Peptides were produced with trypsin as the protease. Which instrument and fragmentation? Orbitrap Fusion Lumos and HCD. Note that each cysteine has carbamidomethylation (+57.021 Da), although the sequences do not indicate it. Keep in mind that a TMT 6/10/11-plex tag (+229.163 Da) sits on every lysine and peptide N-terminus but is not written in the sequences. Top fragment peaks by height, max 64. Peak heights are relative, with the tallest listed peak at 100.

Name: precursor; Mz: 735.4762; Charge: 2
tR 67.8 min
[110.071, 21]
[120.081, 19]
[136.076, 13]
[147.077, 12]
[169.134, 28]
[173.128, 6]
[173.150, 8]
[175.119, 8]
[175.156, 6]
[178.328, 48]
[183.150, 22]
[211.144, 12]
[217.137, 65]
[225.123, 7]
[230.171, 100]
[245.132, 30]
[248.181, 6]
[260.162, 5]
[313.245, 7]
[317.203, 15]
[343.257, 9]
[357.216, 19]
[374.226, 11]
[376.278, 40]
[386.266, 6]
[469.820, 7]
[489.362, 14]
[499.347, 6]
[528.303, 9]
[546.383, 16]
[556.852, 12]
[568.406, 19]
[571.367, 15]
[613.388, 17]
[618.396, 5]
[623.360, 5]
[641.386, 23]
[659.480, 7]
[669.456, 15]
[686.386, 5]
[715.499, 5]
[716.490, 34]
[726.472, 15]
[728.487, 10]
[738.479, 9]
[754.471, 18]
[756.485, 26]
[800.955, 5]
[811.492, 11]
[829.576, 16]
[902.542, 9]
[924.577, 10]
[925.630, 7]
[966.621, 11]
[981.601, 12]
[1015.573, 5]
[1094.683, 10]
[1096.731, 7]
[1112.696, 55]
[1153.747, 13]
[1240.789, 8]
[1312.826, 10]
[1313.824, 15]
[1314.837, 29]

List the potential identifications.
SGPGLIGLGIK (confident, 99%)

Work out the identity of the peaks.
230.171 intact tag, 376.278 y1, 716.490 y5, 641.386 b5, 754.471 b6, 613.388 a5, 546.383 y3, 829.576 y6, 726.472 parent-18^2, 317.203 b1, 489.362 y2, 1153.747 y10, 981.601 b9, 811.492 b7, 374.226 b2, 1094.683 b10, 924.577 b8, 528.303 b4, 925.630 y7-17, 1096.731 y9

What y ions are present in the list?
y1, y2, y3, y5, y6, y9 and y10.

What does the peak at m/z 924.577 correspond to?
The signal at m/z 924.577 corresponds to b8, namely the first 8 residues (SGPGLIGL), charge 1+.

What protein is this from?
Superkiller complex protein 3 (SKIC3, Q6PGP7), residues 271 to 281.